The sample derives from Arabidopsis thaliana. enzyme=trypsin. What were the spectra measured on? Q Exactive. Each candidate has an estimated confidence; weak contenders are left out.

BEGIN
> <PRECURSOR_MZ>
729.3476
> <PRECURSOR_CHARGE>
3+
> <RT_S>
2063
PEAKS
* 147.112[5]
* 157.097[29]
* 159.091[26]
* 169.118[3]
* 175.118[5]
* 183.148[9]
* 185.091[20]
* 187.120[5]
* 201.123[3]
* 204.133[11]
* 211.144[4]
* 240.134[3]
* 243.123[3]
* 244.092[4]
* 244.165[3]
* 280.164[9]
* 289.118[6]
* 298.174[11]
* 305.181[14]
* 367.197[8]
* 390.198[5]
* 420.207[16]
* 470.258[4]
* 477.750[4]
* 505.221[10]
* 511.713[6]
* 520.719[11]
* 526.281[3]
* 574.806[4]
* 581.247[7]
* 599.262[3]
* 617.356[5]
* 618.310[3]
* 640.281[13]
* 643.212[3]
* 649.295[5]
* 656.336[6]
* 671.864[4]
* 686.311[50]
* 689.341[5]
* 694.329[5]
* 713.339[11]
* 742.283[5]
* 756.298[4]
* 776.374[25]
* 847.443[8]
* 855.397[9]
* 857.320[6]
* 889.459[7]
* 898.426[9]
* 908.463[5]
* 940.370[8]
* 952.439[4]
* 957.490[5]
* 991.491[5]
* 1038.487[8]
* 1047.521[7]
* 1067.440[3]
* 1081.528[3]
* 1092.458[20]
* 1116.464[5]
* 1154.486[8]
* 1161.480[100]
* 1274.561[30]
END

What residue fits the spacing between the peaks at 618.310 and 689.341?
Delta = 71.031; match: alanine (A) (residue mass 71.037).

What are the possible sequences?
FGWSGHSHGSVGTISAIDADGK [99%]

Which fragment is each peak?
y1 (147.112), y2 (204.133), y4 (390.198), y5 (505.221), y6 (618.310), y7 (689.341), y8 (776.374), y9 (889.459), y11 (1047.521), y19++ (898.426), b10++ (520.719), b13++ (649.295), b10-H2O++ (511.713), b13-H2O++ (640.281), internal ADG (244.092), imm. W (159.091)